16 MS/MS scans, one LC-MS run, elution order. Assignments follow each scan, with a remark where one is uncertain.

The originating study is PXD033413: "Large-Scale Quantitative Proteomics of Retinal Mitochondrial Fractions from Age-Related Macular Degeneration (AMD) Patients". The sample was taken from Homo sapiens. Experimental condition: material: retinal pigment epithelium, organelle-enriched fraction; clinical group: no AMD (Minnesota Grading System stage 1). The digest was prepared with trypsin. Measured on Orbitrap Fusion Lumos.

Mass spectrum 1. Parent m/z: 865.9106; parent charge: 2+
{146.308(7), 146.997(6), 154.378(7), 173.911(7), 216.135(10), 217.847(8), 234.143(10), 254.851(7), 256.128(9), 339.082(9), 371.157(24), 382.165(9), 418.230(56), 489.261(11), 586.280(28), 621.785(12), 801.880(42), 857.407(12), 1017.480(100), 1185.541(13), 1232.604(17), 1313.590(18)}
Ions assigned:
216.14 → y2-H2O
234.14 → y2
256.13 → int PAS
371.16 → int PASD
418.23 → y4
489.26 → y5
586.28 → int PASDSK
621.79 → b14++
801.88 → y17++
857.41 → p-NH3++
1017.48 → y11
1232.60 → y13
1313.59 → b15
First choice: GAPASDSKPGSSEAAPSSK
Confidence: high, 90%
Close rivals: none in contention
Mods: none
Precursor error: -3.0 ppm
Neutral mass: 1729.807 Da
Order taken from the database: G1-A2, P3-D6, S7-K8, P9-A14, P16-S17, S18-K19

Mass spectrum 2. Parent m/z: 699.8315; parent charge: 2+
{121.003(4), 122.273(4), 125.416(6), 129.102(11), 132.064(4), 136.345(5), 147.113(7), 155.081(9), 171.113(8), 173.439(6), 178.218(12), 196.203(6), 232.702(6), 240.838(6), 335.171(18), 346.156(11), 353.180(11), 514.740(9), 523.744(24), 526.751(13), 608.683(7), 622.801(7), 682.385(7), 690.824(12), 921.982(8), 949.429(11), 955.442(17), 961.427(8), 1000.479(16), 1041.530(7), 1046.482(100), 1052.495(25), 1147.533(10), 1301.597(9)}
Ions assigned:
155.08 → b2
335.17 → b4-H2O
353.18 → b4
514.74 → y11-H2O++
523.74 → y11++
622.80 → y13++
690.82 → p-H2O++
949.43 → y10
1046.48 → y11
1052.50 → b12
1147.53 → y12
1301.60 → y14
First choice: PGPTPSGTNVGSS(+27.99)GR
Confidence: very low, 10%
Close rivals: PGPTPS(+27.99)GTNVGSSGR (very low, 10%); PGPTPSGTNVGS(+27.99)SGR (very low, 10%)
Neutral mass: 1397.648 Da

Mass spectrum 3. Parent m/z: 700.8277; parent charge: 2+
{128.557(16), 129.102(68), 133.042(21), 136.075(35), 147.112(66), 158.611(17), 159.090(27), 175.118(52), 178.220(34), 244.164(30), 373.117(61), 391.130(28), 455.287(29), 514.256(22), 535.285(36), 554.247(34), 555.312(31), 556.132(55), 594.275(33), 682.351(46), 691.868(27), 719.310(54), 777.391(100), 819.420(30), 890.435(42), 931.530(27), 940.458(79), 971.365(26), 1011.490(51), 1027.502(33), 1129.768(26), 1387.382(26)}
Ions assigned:
129.10 → y1-H2O
133.04 → Imm-C(cam)
147.11 → y1
159.09 → Imm-W
514.26 → y8++
535.29 → y4
594.28 → y9++
682.35 → y5
719.31 → b6
819.42 → y6
890.44 → y7
1027.50 → y8
First choice: VNC(+57.02)HAHFWTTK
Confidence: very high, 99%
Close rivals: none in contention
Mods: carbamidomethylation on C3
Precursor error: -3.3 ppm
Neutral mass: 1399.641 Da
Order taken from the database: V1-N2, W8-T10

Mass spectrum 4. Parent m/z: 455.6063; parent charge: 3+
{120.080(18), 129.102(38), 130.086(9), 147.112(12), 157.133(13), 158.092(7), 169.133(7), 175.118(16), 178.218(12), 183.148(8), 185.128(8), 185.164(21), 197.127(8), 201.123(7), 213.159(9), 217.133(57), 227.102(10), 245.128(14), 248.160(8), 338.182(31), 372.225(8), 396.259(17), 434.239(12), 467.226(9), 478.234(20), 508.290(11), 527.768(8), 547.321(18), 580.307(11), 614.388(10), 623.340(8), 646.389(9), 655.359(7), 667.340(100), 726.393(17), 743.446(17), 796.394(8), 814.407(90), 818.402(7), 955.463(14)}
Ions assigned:
129.10 → y1-H2O
130.09 → y1-NH3
147.11 → y1
201.12 → y2-NH3
614.39 → y6
623.34 → b5
First choice: C(+39.99)RLPLKPSLVAK
Confidence: very low, 35%
Close rivals: none in contention
Neutral mass: 1363.797 Da

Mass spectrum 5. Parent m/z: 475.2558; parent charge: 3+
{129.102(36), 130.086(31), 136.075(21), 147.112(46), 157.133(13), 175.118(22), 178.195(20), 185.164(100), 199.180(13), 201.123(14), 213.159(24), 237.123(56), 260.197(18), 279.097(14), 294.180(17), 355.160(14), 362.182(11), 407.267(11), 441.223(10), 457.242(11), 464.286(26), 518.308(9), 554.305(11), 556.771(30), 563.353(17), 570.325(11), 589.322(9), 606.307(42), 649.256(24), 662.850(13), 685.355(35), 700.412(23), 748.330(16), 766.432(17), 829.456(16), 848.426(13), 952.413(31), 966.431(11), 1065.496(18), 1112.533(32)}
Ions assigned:
129.10 → y1-H2O
130.09 → y1-NH3
147.11 → y1
185.16 → a2
213.16 → b2
260.20 → y2
407.27 → y3
441.22 → int HVGF
464.29 → y4
556.77 → y10++
563.35 → y5
606.31 → y11++
662.85 → y12++
700.41 → y6
829.46 → y7
1112.53 → y10
First choice: VLVD(-18.01)GEEHVGFLK
Confidence: moderate, 80%
Close rivals: VLVDGE(-18.01)EHVGFLK (very low, 5%)
Neutral mass: 1422.746 Da

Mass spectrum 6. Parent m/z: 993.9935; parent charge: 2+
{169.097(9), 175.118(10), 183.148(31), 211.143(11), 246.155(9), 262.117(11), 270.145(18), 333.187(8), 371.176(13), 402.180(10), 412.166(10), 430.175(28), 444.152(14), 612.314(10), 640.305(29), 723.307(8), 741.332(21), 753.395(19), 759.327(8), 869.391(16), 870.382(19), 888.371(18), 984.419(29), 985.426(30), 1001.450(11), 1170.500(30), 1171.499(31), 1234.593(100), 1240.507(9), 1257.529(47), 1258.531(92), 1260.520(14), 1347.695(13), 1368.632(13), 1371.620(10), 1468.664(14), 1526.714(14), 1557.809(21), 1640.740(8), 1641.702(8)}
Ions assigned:
169.10 → b2
270.15 → b3
371.18 → int C(+57.02)PI
402.18 → a4
412.17 → b4-H2O
430.18 → b4
444.15 → int PGC(+57.02)E
612.31 → a6
640.31 → b6
753.40 → b7
1234.59 → y11
1347.70 → y12
1557.81 → y14
1640.74 → b15
First choice: PATC(+57.02)PIIPGC(+57.02)ETTIEISK
Confidence: high, 90%
Close rivals: none in contention
Mods: carbamidomethylation on C4 and carbamidomethylation on C10
Precursor error: -3.9 ppm
Neutral mass: 1985.972 Da
Order taken from the database: P1-A2, P5-I6, P8-E15, I16-K18

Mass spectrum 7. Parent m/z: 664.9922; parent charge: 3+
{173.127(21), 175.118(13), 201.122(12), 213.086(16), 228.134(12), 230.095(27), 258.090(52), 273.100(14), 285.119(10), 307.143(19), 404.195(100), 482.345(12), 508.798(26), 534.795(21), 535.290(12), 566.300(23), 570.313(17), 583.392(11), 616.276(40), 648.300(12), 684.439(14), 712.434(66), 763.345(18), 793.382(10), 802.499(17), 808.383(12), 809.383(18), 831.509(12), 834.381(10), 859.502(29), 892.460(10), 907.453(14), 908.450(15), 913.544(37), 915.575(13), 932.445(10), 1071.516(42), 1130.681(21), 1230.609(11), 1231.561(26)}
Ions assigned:
307.14 → y2
404.20 → y3
482.35 → b4
583.39 → b5
616.28 → y5
684.44 → a6
712.43 → b6
763.35 → y6
831.51 → a7
834.38 → y7
859.50 → b7
First choice: RIVITEFGT(-18.01)C(+57.02)AFPDPC(+57.02)K
Confidence: high, 90%
Close rivals: none in contention
Mods: dehydration on T9, carbamidomethylation on C10 and carbamidomethylation on C16
Precursor error: -2.5 ppm
Neutral mass: 1991.955 Da
Order taken from the database: R1-I4, G8-C10, P13-D14, C16-K17

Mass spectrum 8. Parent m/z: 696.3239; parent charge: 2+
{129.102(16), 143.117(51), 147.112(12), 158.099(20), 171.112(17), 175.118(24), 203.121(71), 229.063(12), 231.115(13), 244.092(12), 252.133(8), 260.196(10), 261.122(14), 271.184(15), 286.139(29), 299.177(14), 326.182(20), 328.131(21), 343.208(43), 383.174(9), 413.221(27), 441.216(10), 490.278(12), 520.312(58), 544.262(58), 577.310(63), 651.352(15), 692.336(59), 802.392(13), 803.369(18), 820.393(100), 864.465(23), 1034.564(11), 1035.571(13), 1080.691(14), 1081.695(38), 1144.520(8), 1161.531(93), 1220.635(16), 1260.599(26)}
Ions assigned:
175.12 → y1
203.12 → a2
229.06 → int D(-18.01)M
231.12 → b2
244.09 → int QD
326.18 → y3-NH3
328.13 → b3
343.21 → y3
441.22 → int VD(-18.01)ML
490.28 → y4
577.31 → y5
692.34 → y6
803.37 → y7-NH3
820.39 → y7
1161.53 → y10
1260.60 → y11
First choice: MVD(-18.01)MLQDSFPAR
Confidence: high, 90%
Close rivals: none in contention
Mods: dehydration on D3
Precursor error: -2.9 ppm
Neutral mass: 1390.633 Da
Order taken from the database: M4-L5, P10-A11

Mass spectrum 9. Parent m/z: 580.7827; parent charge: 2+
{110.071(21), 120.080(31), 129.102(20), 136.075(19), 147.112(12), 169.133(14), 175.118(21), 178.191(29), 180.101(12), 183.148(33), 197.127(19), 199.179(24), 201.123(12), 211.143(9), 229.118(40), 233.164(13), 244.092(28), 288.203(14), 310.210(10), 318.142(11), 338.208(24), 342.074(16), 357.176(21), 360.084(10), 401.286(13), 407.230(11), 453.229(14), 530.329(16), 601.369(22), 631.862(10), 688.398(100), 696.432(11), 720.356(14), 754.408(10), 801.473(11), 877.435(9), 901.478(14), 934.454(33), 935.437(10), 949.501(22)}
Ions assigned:
175.12 → y1
288.20 → y2
342.07 → b3-H2O
360.08 → b3
401.29 → y3
530.33 → y4
601.37 → y5
688.40 → y6
First choice: C(+39.99)SEISAELIR
Confidence: moderate, 70%
Close rivals: none in contention
Neutral mass: 1159.551 Da

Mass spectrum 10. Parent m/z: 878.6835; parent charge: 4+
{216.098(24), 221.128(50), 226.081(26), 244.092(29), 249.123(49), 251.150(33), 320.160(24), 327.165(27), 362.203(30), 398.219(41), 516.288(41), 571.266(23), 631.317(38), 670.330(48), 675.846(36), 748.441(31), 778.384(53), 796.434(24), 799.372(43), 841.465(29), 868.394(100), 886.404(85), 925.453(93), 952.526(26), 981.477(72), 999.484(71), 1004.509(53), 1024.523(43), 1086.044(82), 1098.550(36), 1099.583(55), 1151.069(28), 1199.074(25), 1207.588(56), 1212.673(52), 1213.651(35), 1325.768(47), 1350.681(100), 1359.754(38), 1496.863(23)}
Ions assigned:
216.10 → int TN
226.08 → int NE-H2O
244.09 → int NE
251.15 → int HL
362.20 → y3
571.27 → b5
670.33 → b6
748.44 → y13++
796.43 → y7
799.37 → b7
841.47 → y15++
868.39 → b8-H2O
886.40 → b8
952.53 → y8
981.48 → b9-H2O
999.48 → b9
1004.51 → y18++
1086.04 → y19++
1098.55 → b10
1099.58 → y9
1199.07 → y21-NH3++
1207.59 → y21++
1212.67 → y10
1325.77 → y11
First choice: FAHTNVESLVNEYD(-18.01)DNGEGIILFRPSHLTNK
Confidence: low, 45%
Close rivals: FAHTNVESLVNEYDD(-18.01)NGEGIILFRPSHLTNK (low, 45%)
Neutral mass: 3510.705 Da

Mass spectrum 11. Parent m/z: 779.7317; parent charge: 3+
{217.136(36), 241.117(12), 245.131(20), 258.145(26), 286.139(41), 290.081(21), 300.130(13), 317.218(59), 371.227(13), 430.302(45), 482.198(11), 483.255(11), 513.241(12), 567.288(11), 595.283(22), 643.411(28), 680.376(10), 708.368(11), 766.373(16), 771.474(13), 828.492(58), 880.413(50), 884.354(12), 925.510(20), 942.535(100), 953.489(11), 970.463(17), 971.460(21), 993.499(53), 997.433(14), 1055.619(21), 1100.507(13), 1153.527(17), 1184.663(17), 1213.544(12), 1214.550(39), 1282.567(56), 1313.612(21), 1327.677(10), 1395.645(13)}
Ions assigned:
258.15 → a3
286.14 → b3
290.08 → int C(+57.02)E
300.13 → int NGQ
317.22 → y3
430.30 → y4
482.20 → int TEHN
643.41 → y6
766.37 → b7
771.47 → y7
828.49 → y8
880.41 → b8
925.51 → y9-NH3
942.54 → y9
993.50 → b9
1055.62 → y10
1153.53 → b10
1184.66 → y11
1282.57 → b11
1327.68 → y12-NH3
1395.65 → b12
First choice: N(+0.98)GLLTEHNIC(+57.02)EINGQNVIGLK
Confidence: very high, 98%
Close rivals: none in contention
Mods: deamidation on N1 and carbamidomethylation on C10
Precursor error: -2.6 ppm
Neutral mass: 2336.173 Da
Order taken from the database: N1-L3, L4-H7, N16-V17, G19-K21

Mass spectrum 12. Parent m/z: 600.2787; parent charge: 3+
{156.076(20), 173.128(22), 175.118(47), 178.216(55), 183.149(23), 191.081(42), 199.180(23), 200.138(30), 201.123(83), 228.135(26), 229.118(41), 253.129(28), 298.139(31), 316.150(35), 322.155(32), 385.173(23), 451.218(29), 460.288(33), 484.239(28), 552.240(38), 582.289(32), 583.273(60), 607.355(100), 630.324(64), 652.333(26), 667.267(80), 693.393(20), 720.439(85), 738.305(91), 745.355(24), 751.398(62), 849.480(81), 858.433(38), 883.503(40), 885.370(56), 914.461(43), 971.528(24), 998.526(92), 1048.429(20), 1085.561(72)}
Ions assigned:
175.12 → y1
385.17 → int PTGE
484.24 → int PTGEV
552.24 → y4
652.33 → b7
667.27 → y5
738.31 → y6
751.40 → b8
885.37 → y7
914.46 → b9
1048.43 → y8
First choice: APVPTGEVYFADS(+27.99)FDR
Confidence: low, 40%
Close rivals: none in contention
Neutral mass: 1797.814 Da

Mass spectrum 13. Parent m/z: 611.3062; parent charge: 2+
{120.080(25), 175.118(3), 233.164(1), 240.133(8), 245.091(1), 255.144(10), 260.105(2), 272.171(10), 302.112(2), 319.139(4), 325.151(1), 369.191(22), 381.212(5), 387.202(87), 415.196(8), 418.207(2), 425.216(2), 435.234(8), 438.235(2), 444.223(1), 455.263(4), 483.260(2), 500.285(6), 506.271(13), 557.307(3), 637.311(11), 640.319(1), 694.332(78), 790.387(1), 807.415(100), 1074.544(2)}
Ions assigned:
120.08 → Imm-F
175.12 → y1
245.09 → b2
255.14 → y2-NH3
260.11 → int GMA
272.17 → y2
302.11 → b3
381.21 → int D(-18.01)GIL
387.20 → a4
415.20 → b4
418.21 → y3-NH3
435.23 → y3
506.27 → y4
637.31 → y5
694.33 → y6
790.39 → y7-NH3
807.42 → y7
1074.54 → y10
First choice: FD(-18.01)GILGMAYPR
Confidence: high, 90%
Close rivals: none in contention
Mods: dehydration on D2
Precursor error: -2.8 ppm
Neutral mass: 1220.598 Da
Order taken from the database: none

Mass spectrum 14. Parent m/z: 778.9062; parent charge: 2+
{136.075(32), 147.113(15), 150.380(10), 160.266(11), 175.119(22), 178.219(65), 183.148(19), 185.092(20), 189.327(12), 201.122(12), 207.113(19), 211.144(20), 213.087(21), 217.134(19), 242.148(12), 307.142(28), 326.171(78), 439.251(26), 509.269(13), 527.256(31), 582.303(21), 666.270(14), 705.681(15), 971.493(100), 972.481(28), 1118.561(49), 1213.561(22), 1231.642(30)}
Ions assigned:
147.11 → y1
183.15 → int PI-CO
185.09 → a2
211.14 → int PI
213.09 → b2
326.17 → b3
439.25 → b4
527.26 → y4
582.30 → int PSFIH
971.49 → y8
1118.56 → y9
1231.64 → y10
First choice: DPILFPSFIHS(+27.99)QK
Confidence: high, 85%
Close rivals: none in contention
Mods: formylation on S11
Precursor error: -3.6 ppm
Neutral mass: 1555.798 Da
Order taken from the database: D1-P2, P6-I9, H10-Q12

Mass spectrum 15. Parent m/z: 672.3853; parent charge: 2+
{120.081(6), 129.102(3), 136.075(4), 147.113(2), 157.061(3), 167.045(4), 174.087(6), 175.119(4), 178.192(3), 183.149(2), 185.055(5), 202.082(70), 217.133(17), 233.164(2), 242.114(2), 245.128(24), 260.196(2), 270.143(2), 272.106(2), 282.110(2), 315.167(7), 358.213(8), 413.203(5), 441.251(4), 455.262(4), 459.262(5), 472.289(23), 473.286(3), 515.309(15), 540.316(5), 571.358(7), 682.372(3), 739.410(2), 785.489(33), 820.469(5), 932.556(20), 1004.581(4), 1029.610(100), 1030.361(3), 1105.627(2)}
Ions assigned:
120.08 → Imm-F
174.09 → a2
175.12 → y1
185.06 → b2-NH3
202.08 → b2
217.13 → int PF-CO
245.13 → int PF
315.17 → b3
358.21 → y3-NH3
455.26 → y4-NH3
459.26 → int PFIT
472.29 → y4
515.31 → y9++
571.36 → y5
785.49 → y7
932.56 → y8
1029.61 → y9
First choice: SNIPFITVPLSR
Confidence: very high, 99%
Close rivals: none in contention
Mods: none
Precursor error: -3.6 ppm
Neutral mass: 1342.756 Da
Order taken from the database: S1-N2, I6-T7, P9-S11

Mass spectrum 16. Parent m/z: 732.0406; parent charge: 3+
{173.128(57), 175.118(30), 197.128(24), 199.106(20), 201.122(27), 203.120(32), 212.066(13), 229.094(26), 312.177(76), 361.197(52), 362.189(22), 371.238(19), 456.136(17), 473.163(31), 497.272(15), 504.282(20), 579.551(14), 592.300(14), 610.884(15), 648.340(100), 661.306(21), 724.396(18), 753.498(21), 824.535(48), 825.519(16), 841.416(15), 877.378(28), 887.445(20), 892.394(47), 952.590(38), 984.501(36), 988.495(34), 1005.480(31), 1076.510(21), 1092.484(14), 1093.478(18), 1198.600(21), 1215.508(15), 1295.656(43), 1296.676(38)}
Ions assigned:
175.12 → y1
212.07 → b2-NH3
229.09 → b2
312.18 → y2
456.14 → b4-NH3
473.16 → b4
648.34 → y11++
841.42 → y7
988.50 → y8
1076.51 → b10-NH3
1295.66 → y11
First choice: NNEDISIIPPLFTVS(+27.99)VDHR
Confidence: very low, 25%
Close rivals: NNEDISIIPPLFT(+27.99)VSVDHR (very low, 10%)
Neutral mass: 2193.100 Da